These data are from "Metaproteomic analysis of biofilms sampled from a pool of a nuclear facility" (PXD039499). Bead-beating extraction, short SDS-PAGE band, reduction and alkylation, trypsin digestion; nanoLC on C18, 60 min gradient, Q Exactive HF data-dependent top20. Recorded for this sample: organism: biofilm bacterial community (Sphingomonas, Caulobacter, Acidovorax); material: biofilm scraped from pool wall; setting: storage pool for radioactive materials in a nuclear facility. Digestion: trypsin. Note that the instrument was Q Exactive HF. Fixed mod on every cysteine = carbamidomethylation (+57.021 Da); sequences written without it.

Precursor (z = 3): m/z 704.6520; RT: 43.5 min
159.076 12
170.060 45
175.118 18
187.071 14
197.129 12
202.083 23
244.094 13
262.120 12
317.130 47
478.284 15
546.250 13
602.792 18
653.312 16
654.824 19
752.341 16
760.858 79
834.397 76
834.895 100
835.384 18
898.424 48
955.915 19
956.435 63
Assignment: SNDQFNTTIYGYDDRFR
Match confidence: almost certain
Mods: none
Monoisotopic mass: 2110.9344 Da
Mass error: -0.1 ppm
Intensity explained: 64%
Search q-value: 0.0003
Stretches of unproven order: S1-N2, N6-T7, Y10-D14, R15-F16
Peak identities: 175.118 y(1)+ | 202.083 b(2)+ | 244.094 int. DQ | 262.120 int. FN | 478.284 y(3)+ | 546.250 y(8)++ | 602.792 y(9)++ | 653.312 y(10)++ | 752.341 y(12)-NH3++ | 760.858 y(12)++ | 834.397 y(13)++ | 834.895 y(13)++ iso1 | 898.424 y(14)++